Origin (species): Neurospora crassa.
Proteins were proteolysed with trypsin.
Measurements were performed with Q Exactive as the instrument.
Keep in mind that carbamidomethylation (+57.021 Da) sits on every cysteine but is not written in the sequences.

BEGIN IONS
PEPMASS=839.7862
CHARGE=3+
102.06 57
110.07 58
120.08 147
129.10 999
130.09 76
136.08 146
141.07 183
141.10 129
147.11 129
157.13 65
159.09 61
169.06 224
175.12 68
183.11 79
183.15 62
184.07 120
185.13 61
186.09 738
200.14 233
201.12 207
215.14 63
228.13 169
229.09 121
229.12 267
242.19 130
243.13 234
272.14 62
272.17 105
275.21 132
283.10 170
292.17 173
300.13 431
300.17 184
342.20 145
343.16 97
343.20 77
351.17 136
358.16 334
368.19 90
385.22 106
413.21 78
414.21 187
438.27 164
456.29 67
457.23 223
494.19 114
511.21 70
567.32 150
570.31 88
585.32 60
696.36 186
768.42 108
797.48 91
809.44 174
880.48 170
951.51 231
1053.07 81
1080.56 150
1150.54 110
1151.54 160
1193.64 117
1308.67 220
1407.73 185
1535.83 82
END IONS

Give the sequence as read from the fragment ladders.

At charge 3+, a precursor m/z of 839.7862 gives a neutral mass of 2516.337 Da.

Start at 19.018 (water plus a proton) and follow the y series from the C-terminus:
y1 147.11: +128.09 = K
y2 275.21: +128.10 = K
y3 438.27: +163.06 = Y
y4 567.32: +129.05 = E
y5 696.36: +129.04 = E
y6 809.44: +113.08 = L/I
y7 880.48: +71.04 = A
y8 951.51: +71.03 = A
y9 1080.56: +129.05 = E
y10 1193.64: +113.08 = L/I
y11 1308.67: +115.03 = D
y12 1407.73: +99.06 = V
y13 1535.83: +128.10 = K
Subtracting the last y ion from MH+: 981.51 = an unread stretch

b ions read from the N-terminal end; the starting point is a proton (1.007):
b2 186.09: +185.08 = possibly A + N, or G + Q (order not shown)
b3 300.13: +114.04 = N
b4 413.21: +113.08 = L/I

Given the precursor mass, the b ion at 413.21 and the y ion at 1535.83 break bonds that are 569.31 apart: an unread stretch

That gives <gap 185.08>NL<gap 569.31>KVDLEAALEEYKK; these steps do not settle the rest. Leu and Ile weigh the same, so both are written L.

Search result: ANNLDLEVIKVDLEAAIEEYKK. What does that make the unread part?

185.08 Da is AN, whose residues add up to 185.080.
569.31 Da is DLEVI, whose residues add up to 569.306.
Total: 2516.337 Da calculated, 2516.337 Da from the precursor.

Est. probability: 99%
Fragment matches: 147.11 is y1+ | 275.21 is y2+ | 438.27 is y3+ | 567.32 is y4+ | 696.36 is y5+ | 809.44 is y6+ | 880.48 is y7+ | 951.51 is y8+ | 1080.56 is y9+ | 1193.64 is y10+ | 1308.67 is y11+ | 1407.73 is y12+ | 1535.83 is y13+ | 768.42 is y13++ | 1053.07 is y18++ | 186.09 is b2+ | 300.13 is b3+ | 413.21 is b4+ | 129.10 is y1-H2O+ | 130.09 is y1-NH3+ | 169.06 is b2-NH3+ | 283.10 is b3-NH3+ | 511.21 is b5-NH3+ | 272.14 is a3+ | 385.22 is a4+ | 157.13 is AI-CO internal | 185.13 is AI internal | 200.14 is NL-CO internal | 201.12 is LD-CO internal | 215.14 is LE-CO internal | 228.13 is NL internal | 229.09 is NN internal | 229.12 is LD internal | 242.19 is IK internal | 243.13 is LE internal | 292.17 is YK internal | 342.20 is LDL internal | 343.16 is NLD internal | 343.20 is KVD internal | 358.16 is DLE internal | 457.23 is DLEV internal | 102.06 is imm E | 136.08 is imm Y